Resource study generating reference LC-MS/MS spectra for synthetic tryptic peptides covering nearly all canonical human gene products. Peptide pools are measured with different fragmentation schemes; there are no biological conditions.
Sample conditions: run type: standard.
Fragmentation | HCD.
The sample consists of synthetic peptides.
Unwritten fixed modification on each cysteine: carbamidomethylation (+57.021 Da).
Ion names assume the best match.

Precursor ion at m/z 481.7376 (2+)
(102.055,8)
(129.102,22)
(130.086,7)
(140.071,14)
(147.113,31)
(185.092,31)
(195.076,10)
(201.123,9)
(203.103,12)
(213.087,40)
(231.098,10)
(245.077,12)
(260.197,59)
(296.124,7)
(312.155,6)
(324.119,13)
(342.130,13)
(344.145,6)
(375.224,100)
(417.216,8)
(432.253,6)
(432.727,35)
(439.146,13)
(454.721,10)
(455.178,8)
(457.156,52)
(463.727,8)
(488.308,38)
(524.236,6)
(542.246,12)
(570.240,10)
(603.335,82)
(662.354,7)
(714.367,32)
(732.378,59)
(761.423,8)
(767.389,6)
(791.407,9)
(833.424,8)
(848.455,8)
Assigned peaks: {"y1": 147.113, "y2": 260.197, "y3": 375.224, "y4": 488.308, "y5": 603.335, "y6": 732.378, "y7": 833.424, "y7++": 417.216, "b2": 231.098, "y1-H2O": 129.102, "y1-NH3": 130.086, "y6-H2O": 714.367, "b2-H2O": 213.087, "b3-H2O": 342.130, "b4-H2O": 457.156, "b5-H2O": 570.240, "a1": 102.055, "a2": 203.103, "ED internal": 245.077, "DID internal": 344.145}
Matches: {"ETEDIDLK": "99%"}
Calculated mass: 961.4604 Da | Order taken from the database: none